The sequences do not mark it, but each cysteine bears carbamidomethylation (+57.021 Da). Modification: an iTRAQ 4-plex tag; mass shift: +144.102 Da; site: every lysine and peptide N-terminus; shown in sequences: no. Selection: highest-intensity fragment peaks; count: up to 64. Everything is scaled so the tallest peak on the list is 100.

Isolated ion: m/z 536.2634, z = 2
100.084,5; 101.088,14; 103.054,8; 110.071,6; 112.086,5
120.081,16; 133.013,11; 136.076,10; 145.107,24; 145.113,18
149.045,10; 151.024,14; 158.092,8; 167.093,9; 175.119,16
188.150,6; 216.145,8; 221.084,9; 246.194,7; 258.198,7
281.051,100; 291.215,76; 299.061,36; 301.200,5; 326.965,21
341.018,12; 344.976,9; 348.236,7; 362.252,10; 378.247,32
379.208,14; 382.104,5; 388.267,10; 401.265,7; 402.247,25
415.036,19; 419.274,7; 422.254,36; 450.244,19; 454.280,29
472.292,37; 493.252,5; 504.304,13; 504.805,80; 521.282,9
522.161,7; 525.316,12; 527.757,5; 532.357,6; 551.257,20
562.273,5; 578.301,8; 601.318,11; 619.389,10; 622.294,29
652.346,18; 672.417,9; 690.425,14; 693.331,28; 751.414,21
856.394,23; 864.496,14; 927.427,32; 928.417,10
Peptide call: AYAAGFGDR 90%
Modified residues: only the fixed ones; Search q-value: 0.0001; Observed mass: 1070.512 Da
Fragment assignments: 112.086 [immonium R-NH3]; 120.081 [immonium F]; 136.076 [immonium Y]; 145.107 [tag ion]; 158.092 [y1-NH3]; 175.119 [y1]; 188.150 [a1]; 216.145 [b1]; 379.208 [b2]; 422.254 [a3]; 450.244 [b3]; 521.282 [b4]; 527.757 [p-NH3^2]; 551.257 [y5]; 578.301 [b5]; 622.294 [y6]; 693.331 [y7]; 856.394 [y8]

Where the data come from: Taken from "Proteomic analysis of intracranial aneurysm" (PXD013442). The sample was taken from Homo sapiens. Conditions of this sample: material: brain vessel tissue; groups in itraq mix: control and three intracranial aneurysm subgroups (pooled). Proteins were proteolysed with trypsin. Instrument = LTQ Orbitrap; fragmentation = HCD.